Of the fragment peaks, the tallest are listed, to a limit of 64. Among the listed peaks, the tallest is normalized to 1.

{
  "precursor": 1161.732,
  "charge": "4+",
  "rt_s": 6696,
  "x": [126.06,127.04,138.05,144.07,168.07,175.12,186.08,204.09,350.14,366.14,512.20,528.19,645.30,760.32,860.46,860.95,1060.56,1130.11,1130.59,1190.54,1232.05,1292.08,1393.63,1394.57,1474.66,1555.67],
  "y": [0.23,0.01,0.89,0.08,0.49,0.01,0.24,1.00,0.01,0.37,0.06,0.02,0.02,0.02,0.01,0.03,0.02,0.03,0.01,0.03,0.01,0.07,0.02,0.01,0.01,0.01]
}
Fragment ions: y1 +R 175.12; y5 645.30; y6 +D 760.32; b7 860.46; oxonium HexNAc fragment 138.05; oxonium HexNAc fragment 144.07; oxonium HexNAc-2H2O 168.07; oxonium HexNAc-H2O 186.08; oxonium HexNAc 204.09; oxonium HexHexNAc 366.14; oxonium HexHexNAcFuc 512.20; oxonium Hex2HexNAc 528.19; Y0 2+ 1190.54; Y1 2+ 1292.08; Y2 2+ 1393.63; Y3 2+ 1474.66; Y4 2+ 1555.67
Putative peptide: FKLDWLGNC[Carbamidomethyl]SGLNDDSYGYR plus an N-glycan near 2264 Da; its composition is open, probability 90%

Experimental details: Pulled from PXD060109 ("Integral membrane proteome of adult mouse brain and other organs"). Organism: Mus musculus. The sample: genotype: wild type; material: forebrain; extract: integral membrane fraction (carbonate-extracted); time: adult. Digestion of the proteins employed trypsin.